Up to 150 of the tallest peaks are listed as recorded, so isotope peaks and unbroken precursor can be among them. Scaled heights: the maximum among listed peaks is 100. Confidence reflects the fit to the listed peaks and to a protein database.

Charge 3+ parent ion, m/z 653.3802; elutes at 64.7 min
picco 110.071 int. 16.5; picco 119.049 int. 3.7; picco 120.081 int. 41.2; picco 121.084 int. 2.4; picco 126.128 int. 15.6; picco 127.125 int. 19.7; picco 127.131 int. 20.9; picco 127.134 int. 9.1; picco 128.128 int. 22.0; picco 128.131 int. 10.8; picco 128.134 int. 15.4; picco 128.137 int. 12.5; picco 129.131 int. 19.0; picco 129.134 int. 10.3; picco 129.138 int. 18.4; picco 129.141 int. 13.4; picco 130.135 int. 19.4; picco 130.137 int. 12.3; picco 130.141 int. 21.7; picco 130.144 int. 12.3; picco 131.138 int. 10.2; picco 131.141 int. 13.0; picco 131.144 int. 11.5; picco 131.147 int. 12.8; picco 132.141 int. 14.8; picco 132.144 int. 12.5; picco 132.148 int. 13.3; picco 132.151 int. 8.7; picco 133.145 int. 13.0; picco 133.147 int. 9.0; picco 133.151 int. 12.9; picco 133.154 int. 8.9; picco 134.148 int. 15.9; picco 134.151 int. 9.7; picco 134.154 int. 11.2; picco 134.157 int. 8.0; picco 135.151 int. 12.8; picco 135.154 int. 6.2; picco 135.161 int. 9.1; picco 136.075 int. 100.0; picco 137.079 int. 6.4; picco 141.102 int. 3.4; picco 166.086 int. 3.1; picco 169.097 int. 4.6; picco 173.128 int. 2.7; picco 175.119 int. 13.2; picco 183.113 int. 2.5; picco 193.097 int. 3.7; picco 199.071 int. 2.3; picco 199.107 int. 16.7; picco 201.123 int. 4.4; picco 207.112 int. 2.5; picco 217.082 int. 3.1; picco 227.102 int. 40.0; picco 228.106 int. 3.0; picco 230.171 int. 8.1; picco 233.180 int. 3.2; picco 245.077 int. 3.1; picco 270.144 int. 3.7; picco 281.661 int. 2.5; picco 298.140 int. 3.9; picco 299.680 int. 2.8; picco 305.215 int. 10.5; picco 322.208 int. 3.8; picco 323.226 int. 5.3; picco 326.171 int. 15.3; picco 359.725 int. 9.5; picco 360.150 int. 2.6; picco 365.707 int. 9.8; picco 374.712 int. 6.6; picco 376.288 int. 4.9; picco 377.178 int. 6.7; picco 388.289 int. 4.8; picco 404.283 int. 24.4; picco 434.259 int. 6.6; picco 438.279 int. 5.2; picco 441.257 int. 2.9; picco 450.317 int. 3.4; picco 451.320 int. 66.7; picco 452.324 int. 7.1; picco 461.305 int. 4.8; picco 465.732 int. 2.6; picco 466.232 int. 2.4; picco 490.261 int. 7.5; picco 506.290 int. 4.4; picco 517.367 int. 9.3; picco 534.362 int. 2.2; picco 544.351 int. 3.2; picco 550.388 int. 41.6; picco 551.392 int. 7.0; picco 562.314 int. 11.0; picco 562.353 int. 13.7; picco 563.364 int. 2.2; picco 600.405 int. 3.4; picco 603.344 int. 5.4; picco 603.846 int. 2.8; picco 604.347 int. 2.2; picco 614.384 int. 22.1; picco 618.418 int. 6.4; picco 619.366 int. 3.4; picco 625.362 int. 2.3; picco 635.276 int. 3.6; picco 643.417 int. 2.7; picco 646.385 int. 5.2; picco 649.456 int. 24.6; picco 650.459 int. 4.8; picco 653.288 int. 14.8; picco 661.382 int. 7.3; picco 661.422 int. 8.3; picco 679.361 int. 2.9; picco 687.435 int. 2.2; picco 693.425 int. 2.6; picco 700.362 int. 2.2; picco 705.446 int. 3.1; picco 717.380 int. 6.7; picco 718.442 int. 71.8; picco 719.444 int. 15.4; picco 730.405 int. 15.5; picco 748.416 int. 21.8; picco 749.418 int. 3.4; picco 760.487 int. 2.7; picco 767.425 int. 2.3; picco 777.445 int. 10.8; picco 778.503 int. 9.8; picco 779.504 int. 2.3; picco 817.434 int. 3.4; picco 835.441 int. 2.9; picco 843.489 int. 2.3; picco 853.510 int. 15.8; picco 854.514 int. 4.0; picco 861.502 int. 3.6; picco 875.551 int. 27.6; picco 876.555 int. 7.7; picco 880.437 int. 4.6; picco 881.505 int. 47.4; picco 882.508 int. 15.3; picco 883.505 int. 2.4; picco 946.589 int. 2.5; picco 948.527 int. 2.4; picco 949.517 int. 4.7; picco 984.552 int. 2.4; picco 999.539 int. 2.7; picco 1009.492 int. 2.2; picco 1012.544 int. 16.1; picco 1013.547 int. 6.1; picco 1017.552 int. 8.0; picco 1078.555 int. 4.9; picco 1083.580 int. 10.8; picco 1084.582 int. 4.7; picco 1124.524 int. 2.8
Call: [+304.2071]-VGTVGYMAPEVVK[+304.2071]
How sure: confident
PTMs: a TMTpro tag on the N-terminus and a TMTpro tag on K13
Error: -0.8 ppm
Share of listed intensity explained: 74%
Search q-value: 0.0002
Protein match: G protein-coupled receptor kinase 6 (GRK6, P43250)
Position in protein: 346-358
Organism: Homo sapiens
Neutral mass: 1957.119 Da
Residues whose order the peaks leave open: none
Peak identities: tag reporter at 126.128, tag reporter at 127.125, tag reporter at 127.131, tag reporter at 127.134, tag reporter at 128.128, tag reporter at 128.131, tag reporter at 128.134, tag reporter at 128.137, tag reporter at 129.131, tag reporter at 129.134, tag reporter at 129.138, tag reporter at 129.141, tag reporter at 130.135, tag reporter at 130.137, tag reporter at 130.141, tag reporter at 130.144, tag reporter at 131.138, tag reporter at 131.141, tag reporter at 131.144, tag reporter at 131.147, tag reporter at 132.141, tag reporter at 132.144, tag reporter at 132.148, tag reporter at 132.151, tag reporter at 133.145, tag reporter at 133.147, tag reporter at 133.151, tag reporter at 133.154, tag reporter at 134.148, tag reporter at 134.151, tag reporter at 134.154, tag reporter at 134.157, tag reporter at 135.151, tag reporter at 135.154, tag reporter at 135.161, Imm-Y at 136.075, Imm-Y isotope at 137.079, internal AP-CO at 141.102, internal AP at 169.097, internal TV-CO at 173.128, internal TV-H2O at 183.113, internal PE-CO at 199.107, internal TV at 201.123, internal PE at 227.102, internal PE isotope at 228.106, internal APE at 298.140, cleaved tag at 305.215, internal PEV at 326.171, a_1 at 376.288, b_1 at 404.283, y_5^2+ at 438.279, y_1 at 451.320, y_1 isotope at 452.324, b_2 at 461.305, a_3 at 534.362, y_2 at 550.388, y_2 isotope at 551.392, b_3 at 562.353, b_4-H2O at 643.417, y_3 at 649.456, y_3 isotope at 650.459, b_4 at 661.422, b_5 at 718.442, b_5 isotope at 719.444, y_4-H2O at 760.487, y_4 at 778.503, y_4 isotope at 779.504, a_6 at 853.510, a_6 isotope at 854.514, y_5 at 875.551, y_5 isotope at 876.555, b_6 at 881.505, b_6 isotope at 882.508, b_6 2nd isotope at 883.505, y_6 at 946.589, a_7 at 984.552, b_7 at 1012.544, b_7 isotope at 1013.547, b_8 at 1083.580, b_8 isotope at 1084.582
Likely also present: [+304.2071]-EQVSISSFYYK[+304.2071], charge 3, m/z 653.70; its peaks: b_2 at 562.314, y_2 at 614.384, b_3 at 661.382, b_4 at 748.416, y_3 at 777.445, b_5 at 861.502, b_6 at 948.527

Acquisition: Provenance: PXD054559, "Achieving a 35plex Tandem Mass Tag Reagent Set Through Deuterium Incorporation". Organism: Homo sapiens. Experimental condition: material: cells. The peptides come from proteins digested with trypsin. Tandem mass spectra were obtained by HCD.